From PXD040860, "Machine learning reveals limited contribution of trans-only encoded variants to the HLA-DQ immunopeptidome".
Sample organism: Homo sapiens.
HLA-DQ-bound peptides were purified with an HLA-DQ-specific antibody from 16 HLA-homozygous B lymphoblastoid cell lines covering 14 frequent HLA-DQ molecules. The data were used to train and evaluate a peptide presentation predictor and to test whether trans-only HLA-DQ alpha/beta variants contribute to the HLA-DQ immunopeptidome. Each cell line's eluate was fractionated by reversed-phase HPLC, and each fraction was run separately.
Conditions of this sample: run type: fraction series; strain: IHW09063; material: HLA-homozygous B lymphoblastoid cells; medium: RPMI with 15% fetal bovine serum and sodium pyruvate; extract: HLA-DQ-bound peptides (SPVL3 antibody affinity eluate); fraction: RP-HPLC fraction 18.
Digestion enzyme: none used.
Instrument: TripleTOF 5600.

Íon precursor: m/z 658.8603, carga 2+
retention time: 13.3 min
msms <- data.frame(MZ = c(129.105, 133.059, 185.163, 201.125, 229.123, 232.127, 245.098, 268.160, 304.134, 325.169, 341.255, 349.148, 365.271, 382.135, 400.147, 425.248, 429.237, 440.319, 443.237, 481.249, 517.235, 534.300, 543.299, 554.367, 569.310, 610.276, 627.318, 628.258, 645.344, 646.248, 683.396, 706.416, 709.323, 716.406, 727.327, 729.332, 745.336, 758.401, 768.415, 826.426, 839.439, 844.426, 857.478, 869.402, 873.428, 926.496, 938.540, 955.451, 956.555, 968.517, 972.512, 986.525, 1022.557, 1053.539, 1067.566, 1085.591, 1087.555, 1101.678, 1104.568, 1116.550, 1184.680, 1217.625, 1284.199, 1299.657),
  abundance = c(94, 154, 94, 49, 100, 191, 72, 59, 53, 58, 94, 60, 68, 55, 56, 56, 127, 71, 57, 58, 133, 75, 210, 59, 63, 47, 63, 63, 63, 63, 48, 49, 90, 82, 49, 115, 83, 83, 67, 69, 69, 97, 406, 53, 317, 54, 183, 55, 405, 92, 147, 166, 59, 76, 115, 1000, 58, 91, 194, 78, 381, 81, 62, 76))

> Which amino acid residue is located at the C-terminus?
Asparagine (N).

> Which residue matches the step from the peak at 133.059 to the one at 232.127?
A gap of 99.068 fits valine (V), residue mass 99.068.

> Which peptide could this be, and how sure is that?
VLKVGGTSDVEVN, probability 0.99

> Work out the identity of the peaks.
y1 133.059
a2 185.163
VE-CO internal 201.125
VE internal 229.123
y2 232.127
b3 341.255
b9++ 429.237
b4 440.319
b11-H2O++ 534.300
b11++ 543.299
b6 554.367
y7-H2O 745.336
b9-H2O 839.439
b9 857.478
b10-H2O 938.540
b10 956.555
b11-H2O 1067.566
b11 1085.591
y11-NH3 1087.555
y11 1104.568
b12 1184.680
y12 1217.625